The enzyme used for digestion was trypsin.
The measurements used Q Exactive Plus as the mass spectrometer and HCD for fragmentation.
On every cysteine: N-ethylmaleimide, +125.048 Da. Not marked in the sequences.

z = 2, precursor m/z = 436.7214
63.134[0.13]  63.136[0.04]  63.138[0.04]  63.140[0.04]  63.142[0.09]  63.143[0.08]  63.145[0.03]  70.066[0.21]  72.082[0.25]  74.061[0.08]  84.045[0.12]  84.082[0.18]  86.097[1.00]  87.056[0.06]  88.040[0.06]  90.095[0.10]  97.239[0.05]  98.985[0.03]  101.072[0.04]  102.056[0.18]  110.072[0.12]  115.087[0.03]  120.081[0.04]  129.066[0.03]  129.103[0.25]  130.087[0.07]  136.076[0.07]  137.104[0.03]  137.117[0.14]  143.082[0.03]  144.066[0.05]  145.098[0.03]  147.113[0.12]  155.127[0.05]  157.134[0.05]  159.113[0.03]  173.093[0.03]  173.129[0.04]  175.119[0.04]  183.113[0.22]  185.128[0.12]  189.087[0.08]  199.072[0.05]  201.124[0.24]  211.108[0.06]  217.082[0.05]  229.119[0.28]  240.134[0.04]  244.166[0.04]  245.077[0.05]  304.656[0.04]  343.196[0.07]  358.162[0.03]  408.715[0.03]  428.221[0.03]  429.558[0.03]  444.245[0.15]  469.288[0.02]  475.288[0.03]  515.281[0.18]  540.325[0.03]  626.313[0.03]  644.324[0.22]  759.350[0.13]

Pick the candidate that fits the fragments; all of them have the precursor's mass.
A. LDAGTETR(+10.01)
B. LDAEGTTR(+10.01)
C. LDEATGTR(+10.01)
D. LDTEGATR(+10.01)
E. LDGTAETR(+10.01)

C fits best.

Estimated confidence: 99%
Peaks accounted for: 185.128 = y1, 343.196 = y3, 444.245 = y4, 515.281 = y5, 644.324 = y6, 759.350 = y7, 229.119 = b2, 358.162 = b3, 626.313 = y6-18, 211.108 = b2-18, 201.124 = a2, 74.061 = imm. T, 84.045 = imm. E-18, 86.097 = imm. L/I, 88.040 = imm. D, 102.056 = imm. E